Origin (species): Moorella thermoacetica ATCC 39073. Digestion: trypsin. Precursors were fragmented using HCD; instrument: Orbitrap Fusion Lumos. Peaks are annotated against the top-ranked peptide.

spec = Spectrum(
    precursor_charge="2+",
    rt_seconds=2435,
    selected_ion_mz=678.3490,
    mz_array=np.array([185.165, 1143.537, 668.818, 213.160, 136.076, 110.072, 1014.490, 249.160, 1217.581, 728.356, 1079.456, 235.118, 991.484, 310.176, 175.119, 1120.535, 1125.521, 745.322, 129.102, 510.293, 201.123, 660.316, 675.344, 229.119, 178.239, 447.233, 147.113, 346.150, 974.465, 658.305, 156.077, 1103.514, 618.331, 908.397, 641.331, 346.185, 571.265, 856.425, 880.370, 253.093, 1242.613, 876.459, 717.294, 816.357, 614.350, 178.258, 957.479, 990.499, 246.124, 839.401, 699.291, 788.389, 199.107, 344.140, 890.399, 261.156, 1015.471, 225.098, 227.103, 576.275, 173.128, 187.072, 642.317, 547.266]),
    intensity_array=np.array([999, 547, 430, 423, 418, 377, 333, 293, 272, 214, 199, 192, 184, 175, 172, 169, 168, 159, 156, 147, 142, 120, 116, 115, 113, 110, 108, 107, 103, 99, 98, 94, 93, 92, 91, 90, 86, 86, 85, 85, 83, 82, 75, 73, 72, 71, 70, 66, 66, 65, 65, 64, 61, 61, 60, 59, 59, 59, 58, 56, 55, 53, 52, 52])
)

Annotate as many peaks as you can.
y1-H2O+ (129.102), Imm-Y (136.076), y1+ (147.113), internal TV-CO (173.128), a2+ (185.165), internal EG (187.072), internal TV (201.123), b2+ (213.160), internal VE (229.119), y2+ (310.176), y4+ (510.293), y5+ (641.331), y7-NH3+ (839.401), y7+ (856.425), y8+ (957.479), y9+ (1014.490), y10-H2O+ (1125.521), y10+ (1143.537), y11+ (1242.613)

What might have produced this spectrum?
IVEGTQSMTVYK
Certainty: 99%
Competing matches: none found

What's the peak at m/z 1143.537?
m/z 1143.537, ion y10+, the last 10 residues (EGTQSMTVYK), charge 1+.

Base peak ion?
The ion a2+ accounts for m/z 185.165: the first 2 residues (IV), charge 1+, minus CO.